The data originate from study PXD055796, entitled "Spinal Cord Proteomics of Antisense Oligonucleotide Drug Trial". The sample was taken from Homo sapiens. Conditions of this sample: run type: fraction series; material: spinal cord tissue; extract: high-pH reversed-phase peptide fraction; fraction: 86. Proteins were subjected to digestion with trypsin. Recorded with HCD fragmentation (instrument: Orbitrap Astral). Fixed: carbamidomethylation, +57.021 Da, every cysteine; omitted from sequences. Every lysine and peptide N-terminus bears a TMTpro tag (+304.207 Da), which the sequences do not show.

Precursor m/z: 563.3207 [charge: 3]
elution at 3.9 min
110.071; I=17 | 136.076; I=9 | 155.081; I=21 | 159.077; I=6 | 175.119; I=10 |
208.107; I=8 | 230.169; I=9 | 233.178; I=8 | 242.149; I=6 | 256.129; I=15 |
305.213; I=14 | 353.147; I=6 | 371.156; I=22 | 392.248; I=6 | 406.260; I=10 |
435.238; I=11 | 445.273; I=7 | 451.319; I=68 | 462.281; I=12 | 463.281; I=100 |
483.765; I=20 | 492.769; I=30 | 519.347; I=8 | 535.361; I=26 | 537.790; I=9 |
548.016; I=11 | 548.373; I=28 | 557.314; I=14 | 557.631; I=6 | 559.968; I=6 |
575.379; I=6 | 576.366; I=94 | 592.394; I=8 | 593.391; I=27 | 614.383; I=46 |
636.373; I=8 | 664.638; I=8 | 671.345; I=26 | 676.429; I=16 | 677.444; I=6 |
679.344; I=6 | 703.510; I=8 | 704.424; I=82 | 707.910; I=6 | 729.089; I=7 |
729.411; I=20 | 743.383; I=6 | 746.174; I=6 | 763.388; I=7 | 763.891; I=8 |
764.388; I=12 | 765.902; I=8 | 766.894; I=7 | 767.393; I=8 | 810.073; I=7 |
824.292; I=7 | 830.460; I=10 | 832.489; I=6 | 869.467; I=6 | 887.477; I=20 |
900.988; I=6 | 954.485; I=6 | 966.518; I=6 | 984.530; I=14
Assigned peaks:
451.32 y(1)
614.38 y(2)
729.41 y(3)
830.46 y(4)
887.48 y(5)
984.53 y(6)
492.77 y(6)++
406.26 b(1)
463.28 b(2)
576.37 b(3)
704.42 b(4)
869.47 y(5)-H2O
435.24 y(5)-H2O++
966.52 y(6)-H2O
483.77 y(6)-H2O++
445.27 b(2)-H2O
548.37 a(3)
676.43 a(4)
557.31 parent-H2O+++
155.08 int. PG
159.08 int. GT
242.15 int. LQ
256.13 int. PGT
371.16 int. PGTD
136.08 immonium Y
305.21 whole tag
ID: TGLQPGTDYK
Confidence in the match: confident, 99%
Runners-up: none found
Mods: only the fixed ones
Chemical formula: C63[13C]14H124N14[15N]4O23
Precursor error: -2.1 ppm
Intensity explained: 66%
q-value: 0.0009
Protein match: Fibronectin (FN1, P02751)
Position in protein: 1962-1971
Observed mass: 1686.940 Da
Specificity: one end was not made by the enzyme
Order taken from the database: none